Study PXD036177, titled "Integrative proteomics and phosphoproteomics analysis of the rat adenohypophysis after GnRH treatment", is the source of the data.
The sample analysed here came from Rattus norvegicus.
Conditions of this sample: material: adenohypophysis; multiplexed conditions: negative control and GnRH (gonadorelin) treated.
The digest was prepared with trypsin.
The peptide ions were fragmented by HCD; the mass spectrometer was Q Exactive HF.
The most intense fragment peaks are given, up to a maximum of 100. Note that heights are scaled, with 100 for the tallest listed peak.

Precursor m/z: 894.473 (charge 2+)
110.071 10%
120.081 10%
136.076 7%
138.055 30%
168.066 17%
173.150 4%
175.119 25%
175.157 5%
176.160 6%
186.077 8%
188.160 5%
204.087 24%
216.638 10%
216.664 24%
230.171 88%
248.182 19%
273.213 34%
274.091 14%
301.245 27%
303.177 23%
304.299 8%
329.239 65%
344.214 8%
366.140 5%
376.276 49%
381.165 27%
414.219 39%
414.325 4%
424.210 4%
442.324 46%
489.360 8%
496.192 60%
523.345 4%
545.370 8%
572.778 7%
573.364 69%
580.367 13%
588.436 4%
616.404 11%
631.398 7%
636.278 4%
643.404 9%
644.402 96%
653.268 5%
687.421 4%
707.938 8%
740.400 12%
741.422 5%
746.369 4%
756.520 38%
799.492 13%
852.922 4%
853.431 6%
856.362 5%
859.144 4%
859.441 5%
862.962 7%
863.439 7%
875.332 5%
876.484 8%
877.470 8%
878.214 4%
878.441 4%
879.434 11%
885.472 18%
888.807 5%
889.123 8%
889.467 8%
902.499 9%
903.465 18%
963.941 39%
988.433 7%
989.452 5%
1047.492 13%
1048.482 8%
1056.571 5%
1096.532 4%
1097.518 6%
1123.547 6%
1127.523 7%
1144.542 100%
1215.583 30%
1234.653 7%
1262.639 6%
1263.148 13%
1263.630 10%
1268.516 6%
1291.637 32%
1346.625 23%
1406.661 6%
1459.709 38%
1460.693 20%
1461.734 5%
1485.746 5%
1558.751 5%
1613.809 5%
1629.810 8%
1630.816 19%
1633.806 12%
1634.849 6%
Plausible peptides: {"(tmt)-VLMAPPSMVSNEQR": "99%"}
Modified residues: a TMT 6/10/11-plex tag on the N-terminus
Theoretical neutral mass: 1786.9273 Da
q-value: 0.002
Organism: Rattus norvegicus
Precursor neutral mass: 1786.931 Da
Order not fixed by the main ion series: P6-M8, V9-E12
Peak annotations: 175.119: y1; 230.171: whole tag; 301.245: a1; 303.177: y2; 329.239: b1; 414.325: a2; 442.324: b2; 545.370: a3; 572.778: y10²⁺; 573.364: b3; 616.404: a4; 644.402: b4; 885.472: p-H2O²⁺; 1047.492: y9; 1056.571: b8; 1127.523: y10-NH3; 1144.542: y10; 1215.583: y11; 1346.625: y12; 1459.709: y13; 1613.809: b13